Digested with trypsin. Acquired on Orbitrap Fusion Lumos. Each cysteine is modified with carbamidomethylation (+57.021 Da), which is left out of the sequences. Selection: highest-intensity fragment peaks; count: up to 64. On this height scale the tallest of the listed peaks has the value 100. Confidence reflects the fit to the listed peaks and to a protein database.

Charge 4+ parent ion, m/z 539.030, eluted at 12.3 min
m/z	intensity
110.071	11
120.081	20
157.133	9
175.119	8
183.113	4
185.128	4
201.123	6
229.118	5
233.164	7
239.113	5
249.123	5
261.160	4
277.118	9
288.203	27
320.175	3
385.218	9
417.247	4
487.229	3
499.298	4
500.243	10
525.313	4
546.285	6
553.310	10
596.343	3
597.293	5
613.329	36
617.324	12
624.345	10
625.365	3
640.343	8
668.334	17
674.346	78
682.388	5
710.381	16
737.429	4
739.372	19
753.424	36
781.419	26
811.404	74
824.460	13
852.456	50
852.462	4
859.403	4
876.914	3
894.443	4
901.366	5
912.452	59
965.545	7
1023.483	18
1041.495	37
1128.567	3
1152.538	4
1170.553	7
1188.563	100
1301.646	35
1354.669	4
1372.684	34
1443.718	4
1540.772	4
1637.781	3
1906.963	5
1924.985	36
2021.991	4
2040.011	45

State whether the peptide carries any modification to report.
Negative.

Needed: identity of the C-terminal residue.
R, arginine.

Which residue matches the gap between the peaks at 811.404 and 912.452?
Gap: 101.048 | Match: threonine (T) | Residue mass: 101.048

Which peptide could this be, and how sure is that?
LDLRDPAALFETHGAEEIR, confident

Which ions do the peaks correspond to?
ion	m/z
y1	175.119
y2	288.203
y3	417.247
y4	546.285
y5	617.324
y6	674.346
y7	811.404
y8	912.452
y9	1041.495
y10	1188.563
y11	1301.646
y12	1372.684
y13	1443.718
y14	1540.772
y17	1924.985
y18	2040.011
b2	229.118
b5	613.329
b6	710.381
b7	781.419
b8	852.456
b9	965.545
y8-H2O	894.443
y9-H2O	1023.483
y10-H2O	1170.553
y12-H2O	1354.669
y15-H2O	1637.781
y17-H2O	1906.963
y18-H2O	2021.991
a2	201.123
a6	682.388
a7	753.424
a8	824.460
int(AL-CO)	157.133
int(AL)	185.128
int(LF-CO)	233.164
int(TH)	239.113
int(FE-CO)	249.123
int(LF)	261.160
int(FE)	277.118
int(DLR)	385.218
int(DLRD)	500.243
imm H	110.071
imm F	120.081

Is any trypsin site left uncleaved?
1 skipped, after R4.